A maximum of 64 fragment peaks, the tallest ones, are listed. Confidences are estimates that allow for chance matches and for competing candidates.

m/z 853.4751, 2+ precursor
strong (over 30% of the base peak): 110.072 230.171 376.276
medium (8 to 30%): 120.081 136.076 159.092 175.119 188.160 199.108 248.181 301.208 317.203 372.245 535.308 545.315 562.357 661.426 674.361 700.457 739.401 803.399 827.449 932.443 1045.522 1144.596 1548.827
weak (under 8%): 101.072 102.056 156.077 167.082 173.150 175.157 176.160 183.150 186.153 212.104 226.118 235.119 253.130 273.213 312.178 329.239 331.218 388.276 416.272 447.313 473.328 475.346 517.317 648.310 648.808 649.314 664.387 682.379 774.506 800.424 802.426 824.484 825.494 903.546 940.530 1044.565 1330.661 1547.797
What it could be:
1. (+229.16)-SVEEEELVWK(+229.16): 0.99
PTMs: a TMT 6/10/11-plex tag on the N-terminus and a TMT 6/10/11-plex tag on K10 | Molecular formula: C72[13C]8H126N14[15N]2O24 | Monoisotopic mass: 1704.9340 Da | Organism: Oreochromis niloticus | Observed mass: 1704.936 Da | Residues the ladder does not order: none
Fragment matches: 376.276 [y1], 562.357 [y2], 661.426 [y3], 774.506 [y4], 903.546 [y5], 317.203 [b1], 416.272 [b2], 545.315 [b3], 674.361 [b4], 803.399 [b5], 932.443 [b6], 1045.522 [b7], 1144.596 [b8], 388.276 [a2], 517.317 [a3], 102.056 [imm E], 159.092 [imm W], 230.171 [whole tag]

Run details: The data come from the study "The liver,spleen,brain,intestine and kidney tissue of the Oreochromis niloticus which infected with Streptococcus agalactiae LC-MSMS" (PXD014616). The sample was obtained from Oreochromis niloticus niloticus. Nile tilapia were infected with a virulent Streptococcus agalactiae strain (HN016) or its attenuated passage-derived strain (YM001), alongside uninfected controls, to study how the pathogen causes acute meningitis. Host tissues were analysed by TMT-labelled quantitative proteomics with high-pH peptide fractionation. Recorded for this sample: fraction: 5. For digestion, trypsin was used. Mass spectrometer: Q Exactive. Fragmentation method: HCD.